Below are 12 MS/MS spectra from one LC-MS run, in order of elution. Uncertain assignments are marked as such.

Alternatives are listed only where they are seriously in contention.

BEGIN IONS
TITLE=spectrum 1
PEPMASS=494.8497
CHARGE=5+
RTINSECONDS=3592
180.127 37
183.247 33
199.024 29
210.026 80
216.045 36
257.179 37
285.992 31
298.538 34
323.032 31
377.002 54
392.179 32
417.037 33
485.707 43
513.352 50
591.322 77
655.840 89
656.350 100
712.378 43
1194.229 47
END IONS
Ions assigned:
y4+: 513.35
y4++: 257.18
y10++: 591.32
y11++ +E: 655.84
y12++ +L: 712.38
Peptide call: AAGGGREEESTLEGERNPDLRPK via the M+2 peak
Confidence in the match: tentative

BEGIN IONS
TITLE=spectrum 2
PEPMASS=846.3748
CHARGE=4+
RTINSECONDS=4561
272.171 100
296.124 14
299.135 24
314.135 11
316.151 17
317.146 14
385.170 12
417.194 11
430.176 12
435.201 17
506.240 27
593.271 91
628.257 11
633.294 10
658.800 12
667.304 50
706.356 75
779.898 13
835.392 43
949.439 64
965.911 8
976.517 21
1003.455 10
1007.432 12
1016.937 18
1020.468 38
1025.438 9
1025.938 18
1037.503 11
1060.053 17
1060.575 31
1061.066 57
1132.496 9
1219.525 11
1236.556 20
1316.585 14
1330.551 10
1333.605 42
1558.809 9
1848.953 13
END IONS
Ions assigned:
y3+ +MER: 435.20
y4+ +A: 506.24
y5+ +S: 593.27
y6+ +I: 706.36
y7+ +E: 835.39
y8+ +N: 949.44
y9+ +A: 1020.47
y11+ +SE: 1236.56
y12+ +P: 1333.61
y12++: 667.30
b3+ +NTT: 317.15
b13+: 1330.55
b21++: 1025.44
y3-H2O+: 417.19
y9-NH3+: 1003.46
y10-NH3+: 1132.50
y11-NH3+: 1219.53
y12-NH3+: 1316.59
y12-NH3++: 658.80
b3-H2O+: 299.14
b4-H2O+: 430.18
b20-H2O++: 965.91
b21-NH3++: 1016.94
internal PSE-H2O: 296.12
internal PSE: 314.14
internal PSEA: 385.17
internal PSEANE: 628.26
b21++ isotope: 1025.94
Peptide call: NTTMADNESHTGAKASASSSTPSEANEISAMER
Confidence in the match: good
Modifications: none
Molecular formula: C132H216N42O58S2
Matched intensity: 69%
Cleavages seen: 11 of 32
Protein: Uncharacterized protein (ECC02_009156, A0A7J6XUY3)
Organism: Trypanosoma cruzi

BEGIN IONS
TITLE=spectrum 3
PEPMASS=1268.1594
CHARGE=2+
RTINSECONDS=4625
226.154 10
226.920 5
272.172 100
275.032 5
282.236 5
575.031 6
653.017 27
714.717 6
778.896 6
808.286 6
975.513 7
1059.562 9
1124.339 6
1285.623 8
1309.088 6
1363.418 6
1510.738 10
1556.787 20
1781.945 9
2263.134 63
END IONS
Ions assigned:
y2+ +PR: 272.17
y15+: 1556.79
y15++: 778.90
y17+ +PK: 1781.95
y19++ +PA: 975.51
y21++ +PA: 1059.56
b23+: 2263.13
internal PK: 226.15
Peptide call: SVETPAPAPKPPQVVTTTTTGSDPR via the M+1 peak
Confidence in the match: tentative

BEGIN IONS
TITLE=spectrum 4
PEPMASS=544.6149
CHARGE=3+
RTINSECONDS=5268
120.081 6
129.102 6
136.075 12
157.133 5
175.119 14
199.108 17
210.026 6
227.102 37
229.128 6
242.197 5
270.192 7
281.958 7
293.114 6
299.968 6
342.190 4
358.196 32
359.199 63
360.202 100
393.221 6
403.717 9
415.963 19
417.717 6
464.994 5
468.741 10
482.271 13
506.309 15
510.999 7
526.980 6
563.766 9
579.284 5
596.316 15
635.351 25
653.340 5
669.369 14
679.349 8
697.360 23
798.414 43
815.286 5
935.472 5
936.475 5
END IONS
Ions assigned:
y1+ +R: 175.12
y3+ +FA: 393.22
y4+ +L: 506.31
y5+ +E: 635.35
y6+ +Y: 798.41
y7+ +H: 935.47
b2+ +RL: 270.19
b4+ +PN[Deamidated]: 482.27
b5+ +N: 596.32
b6+ +T: 697.36
b7++ +H: 417.72
b9++ +YE: 563.77
y2-NH3+: 229.13
b5-NH3+: 579.28
b6-H2O+: 679.35
a2+: 242.20
a6+: 669.37
F immonium: 120.08
Y immonium: 136.08
y7+ isotope: 936.48
Peptide call: RLPN[Deamidated]NTHYELFAR
Confidence in the match: good
Close rivals: RLPNN[Deamidated]THYELFAR (speculative)
The peaks do not settle the modification site.
Modifications: deamidation on N4
Molecular formula: C73H110N22O21
Matched intensity: 41%
Cleavages seen: 9 of 12

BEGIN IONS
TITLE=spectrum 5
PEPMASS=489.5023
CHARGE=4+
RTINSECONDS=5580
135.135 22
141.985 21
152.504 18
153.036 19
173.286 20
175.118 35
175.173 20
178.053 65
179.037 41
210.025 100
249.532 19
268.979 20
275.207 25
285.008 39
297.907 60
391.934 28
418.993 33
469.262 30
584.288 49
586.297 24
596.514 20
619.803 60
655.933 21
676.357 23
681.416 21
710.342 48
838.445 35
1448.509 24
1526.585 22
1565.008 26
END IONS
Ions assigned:
y1+ +R: 175.12
y5+: 710.34
y6+ +K: 838.45
y7++ +V: 469.26
y9++ +N[Deamidated]D: 584.29
y10++ +A: 619.80
y11++ +I: 676.36
b6-H2O+: 586.30
Peptide call: QGSLFAIAN[Deamidated]DVKYDEKR
Confidence in the match: good
Modifications: deamidation on N9
Molecular formula: C86H135N23O29
Matched intensity: 31%
Cleavages seen: 7 of 16

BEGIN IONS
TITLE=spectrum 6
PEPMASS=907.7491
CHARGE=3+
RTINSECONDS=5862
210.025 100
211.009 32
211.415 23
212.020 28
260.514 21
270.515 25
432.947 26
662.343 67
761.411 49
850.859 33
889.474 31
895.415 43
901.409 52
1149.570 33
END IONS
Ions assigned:
y6+: 662.34
y7+ +V: 761.41
y8+ +Q: 889.47
y10+ +EM: 1149.57
precursor-NH3+++: 901.41
Peptide call: TPFDERELHTNDDEMQVSGETLR via the M+2 peak
Confidence in the match: tentative
Close rivals: TPFDERELHTN[Deamidated]DDEMQVSGETLR via the M+1 peak (speculative)
The 1 Da shift has two readings: isotope or deamidation.

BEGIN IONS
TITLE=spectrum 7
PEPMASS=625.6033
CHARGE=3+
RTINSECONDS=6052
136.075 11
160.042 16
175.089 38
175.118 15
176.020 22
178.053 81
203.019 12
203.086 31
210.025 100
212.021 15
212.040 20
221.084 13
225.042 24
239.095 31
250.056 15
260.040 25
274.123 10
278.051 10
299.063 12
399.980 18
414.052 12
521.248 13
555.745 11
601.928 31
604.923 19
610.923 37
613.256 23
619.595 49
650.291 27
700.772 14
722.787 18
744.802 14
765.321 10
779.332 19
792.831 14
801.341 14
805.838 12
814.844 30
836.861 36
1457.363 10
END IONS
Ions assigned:
y1+ +R: 175.12
y4+ +MQS: 521.25
y5+ +E: 650.29
y6+ +D: 765.32
y13++: 744.80
y14++ +L: 801.34
y15++ +A: 836.86
b2+ +AM: 203.09
b3+ +A: 274.12
y14-NH3++: 792.83
a2+: 175.09
precursor-H2O+++: 619.60
Peptide call: AMALGPSLTTEDEMQSR, carrying a calcium ion in place of two protons (+37.947 Da) at an undetermined site
Confidence in the match: tentative

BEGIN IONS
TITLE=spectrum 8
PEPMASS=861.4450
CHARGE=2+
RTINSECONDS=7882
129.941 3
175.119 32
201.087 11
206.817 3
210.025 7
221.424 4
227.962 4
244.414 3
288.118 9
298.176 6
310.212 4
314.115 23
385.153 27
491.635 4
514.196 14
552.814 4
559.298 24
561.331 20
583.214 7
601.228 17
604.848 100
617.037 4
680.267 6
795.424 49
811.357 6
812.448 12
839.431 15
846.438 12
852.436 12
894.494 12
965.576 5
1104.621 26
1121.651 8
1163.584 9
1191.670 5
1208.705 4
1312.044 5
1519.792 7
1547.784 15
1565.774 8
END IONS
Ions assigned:
y1+ +R: 175.12
y4+ +PWT: 559.30
y6+ +PR: 812.45
y9+ +PLV: 1121.65
y9++: 561.33
y10++ +S: 604.85
b3+ +C[Pyro-carbamidomethyl]GL: 314.12
b4+ +A: 385.15
b5+ +E: 514.20
b6+ +S: 601.23
b8+ +PL: 811.36
b11+ +VPR: 1163.58
y6-NH3+: 795.42
y7-NH3+: 894.49
y9-NH3+: 1104.62
y9-NH3++: 552.81
y10-NH3+: 1191.67
b6-H2O+: 583.21
b7-H2O+: 680.27
precursor-H2O++: 852.44
internal AE: 201.09
internal AES: 288.12
internal SPL: 298.18
internal PLV: 310.21
Peptide call: C[Pyro-carbamidomethyl]GLAESPLVPRPWTR
Confidence in the match: fair

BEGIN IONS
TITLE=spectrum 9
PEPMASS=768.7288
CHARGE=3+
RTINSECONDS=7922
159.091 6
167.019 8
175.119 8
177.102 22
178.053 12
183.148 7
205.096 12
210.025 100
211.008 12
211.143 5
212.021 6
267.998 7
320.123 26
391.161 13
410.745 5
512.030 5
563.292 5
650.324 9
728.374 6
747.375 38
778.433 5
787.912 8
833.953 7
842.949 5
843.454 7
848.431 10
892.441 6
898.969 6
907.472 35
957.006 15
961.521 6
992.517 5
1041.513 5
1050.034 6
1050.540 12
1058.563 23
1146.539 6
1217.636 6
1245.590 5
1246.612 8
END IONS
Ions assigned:
y1+ +R: 175.12
y5+: 563.29
y6+ +S: 650.32
y7+ +P: 747.38
y8+ +T: 848.43
y9+ +L: 961.52
y10+ +P: 1058.56
y14++: 778.43
y15++ +E: 842.95
y16++ +E: 907.47
y17++ +V: 957.01
y18++ +A: 992.52
y19++ +D: 1050.03
b2+ +GF: 205.10
b3+ +D: 320.12
b4+ +A: 391.16
b10+: 1146.54
b11+ +V: 1245.59
b13++ +PL: 728.37
y15-H2O++: 833.95
y16-NH3++: 898.97
y19-NH3++: 1041.51
a2+: 177.10
internal PL-CO: 183.15
internal PL: 211.14
y15++ isotope: 843.45
y19++ isotope: 1050.54
Peptide call: GFDAVEEIERVPLTPSGFPSR via the M+1 peak
Confidence in the match: firm
Modifications: none
Molecular formula: C103H159N27O33
Matched intensity: 62%
Cleavages seen: 14 of 20

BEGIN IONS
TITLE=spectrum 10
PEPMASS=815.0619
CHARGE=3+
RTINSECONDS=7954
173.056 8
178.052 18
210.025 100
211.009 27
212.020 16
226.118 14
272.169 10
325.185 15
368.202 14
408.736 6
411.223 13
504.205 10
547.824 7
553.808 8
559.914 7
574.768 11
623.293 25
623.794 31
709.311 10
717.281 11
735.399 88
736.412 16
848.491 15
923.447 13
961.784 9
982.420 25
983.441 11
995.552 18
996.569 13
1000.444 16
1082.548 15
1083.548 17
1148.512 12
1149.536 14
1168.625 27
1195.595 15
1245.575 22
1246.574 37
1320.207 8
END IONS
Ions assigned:
y3+ +TYK: 411.22
y6+ +PQV: 735.40
y6++: 368.20
y7+ +L: 848.49
y8+ +F: 995.55
b11+: 1000.44
y9-NH3++: 553.81
b11-H2O+: 982.42
internal PQV: 325.19
internal PSFGD: 504.21
Peptide call: VPSTAGMGDPSFGDQFLPQVTYK via the M+1 peak
Confidence in the match: tentative

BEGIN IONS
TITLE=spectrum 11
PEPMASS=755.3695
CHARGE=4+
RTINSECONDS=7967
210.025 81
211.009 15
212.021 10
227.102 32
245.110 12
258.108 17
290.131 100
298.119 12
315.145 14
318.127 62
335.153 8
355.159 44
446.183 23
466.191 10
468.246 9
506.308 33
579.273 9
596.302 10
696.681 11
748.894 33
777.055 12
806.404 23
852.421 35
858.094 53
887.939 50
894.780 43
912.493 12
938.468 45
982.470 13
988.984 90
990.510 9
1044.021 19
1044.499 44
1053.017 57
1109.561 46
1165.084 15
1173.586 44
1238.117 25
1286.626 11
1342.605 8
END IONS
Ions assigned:
y4+: 506.31
y7+ +KYD: 912.49
y12++: 748.89
y13++ +D: 806.40
y14++ +Y: 887.94
y15++ +T: 938.47
y16++ +T: 988.98
y17++ +Q: 1053.02
y18++ +L: 1109.56
y19++ +Q: 1173.59
y20++ +E: 1238.12
y21++ +P: 1286.63
y21+++: 858.09
b2+ +MW: 318.13
b3+ +Q: 446.18
y17-H2O++: 1044.02
y17-NH3++: 1044.50
y19-NH3++: 1165.08
a2+: 290.13
internal PE: 227.10
internal EQ: 258.11
internal WQ: 315.15
internal QPE: 355.16
internal PEQL: 468.25
internal PEQLQ: 596.30
Peptide call: MWQPEQLQTTYDAIREDKYDAFIR via the M+1 peak
Confidence in the match: firm
Modifications: none
Molecular formula: C135H201N35O42S
Matched intensity: 76%
Cleavages seen: 13 of 23

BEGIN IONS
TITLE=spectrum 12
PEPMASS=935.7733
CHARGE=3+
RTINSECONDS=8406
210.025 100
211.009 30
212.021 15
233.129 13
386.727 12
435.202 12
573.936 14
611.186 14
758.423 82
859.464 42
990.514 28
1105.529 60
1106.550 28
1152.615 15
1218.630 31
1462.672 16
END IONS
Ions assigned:
y3+ +EMR: 435.20
y6+ +PLI: 758.42
y7+ +T: 859.46
y8+ +M: 990.51
y9+ +D: 1105.53
y10+ +I: 1218.63
Peptide call: ASQNTC[Carbamidomethyl]AM[Oxidation]LTTFNEIDMTPLIEMR via the M+2 peak
Confidence in the match: fair
Close rivals: ASQNTC[Carbamidomethyl]AM[Oxidation]LTTFN[Deamidated]EIDMTPLIEMR via the M+1 peak (speculative)
The 1 Da shift has two readings: isotope or deamidation.

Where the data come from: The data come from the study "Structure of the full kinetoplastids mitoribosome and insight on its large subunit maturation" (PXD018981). The study covers Leishmania tarentolae and Trypanosoma cruzi cruzi. The protease here was trypsin. The instrument was Q Exactive.